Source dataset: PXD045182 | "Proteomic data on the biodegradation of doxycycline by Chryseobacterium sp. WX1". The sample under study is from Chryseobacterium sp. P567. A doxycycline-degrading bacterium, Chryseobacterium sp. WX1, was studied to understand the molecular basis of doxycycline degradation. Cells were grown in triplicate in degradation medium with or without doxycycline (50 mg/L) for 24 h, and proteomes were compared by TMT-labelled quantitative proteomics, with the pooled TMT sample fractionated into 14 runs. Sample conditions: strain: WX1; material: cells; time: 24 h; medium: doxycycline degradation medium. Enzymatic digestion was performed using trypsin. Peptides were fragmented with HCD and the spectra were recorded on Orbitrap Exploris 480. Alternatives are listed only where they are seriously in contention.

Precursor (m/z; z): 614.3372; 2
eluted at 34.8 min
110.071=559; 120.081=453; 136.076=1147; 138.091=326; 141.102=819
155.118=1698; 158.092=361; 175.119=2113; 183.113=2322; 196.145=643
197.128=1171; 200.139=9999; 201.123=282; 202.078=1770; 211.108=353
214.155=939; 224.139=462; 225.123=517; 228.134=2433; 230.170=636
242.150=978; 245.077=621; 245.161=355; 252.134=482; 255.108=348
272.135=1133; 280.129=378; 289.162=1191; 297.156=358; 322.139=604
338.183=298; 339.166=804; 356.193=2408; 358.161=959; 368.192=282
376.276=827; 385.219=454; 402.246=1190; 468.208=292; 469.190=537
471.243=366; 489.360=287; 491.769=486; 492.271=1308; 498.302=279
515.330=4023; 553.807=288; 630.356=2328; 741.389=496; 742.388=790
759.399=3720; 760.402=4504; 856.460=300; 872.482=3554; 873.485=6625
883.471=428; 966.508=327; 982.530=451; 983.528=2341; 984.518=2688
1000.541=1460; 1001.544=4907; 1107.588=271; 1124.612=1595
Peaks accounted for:
* 175.119 = y1
* 289.162 = y2
* 402.246 = y3
* 515.330 = y4
* 630.356 = y5
* 759.399 = y6
* 872.482 = y7
* 1000.541 = y8
* 228.134 = b2
* 356.193 = b3
* 158.092 = y1-NH3
* 272.135 = y2-NH3
* 385.219 = y3-NH3
* 498.302 = y4-NH3
* 741.389 = y6-H2O
* 982.530 = y8-H2O
* 491.769 = y8-H2O 2+
* 211.108 = b2-NH3
* 338.183 = b3-H2O
* 339.166 = b3-NH3
* 200.139 = a2
* 214.155 = int(LQ-CO)
* 242.150 = int(LQ)
* 245.077 = int(ED)
* 358.161 = int(IED)
* 471.243 = int(IEDL)
Best candidate: NLQIEDLLNR
Confidence: confident
Next best: none in contention
Molecular formula: C52H90N16O18
Precursor error: -1.7 ppm
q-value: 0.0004
Precursor neutral mass: 1226.660 Da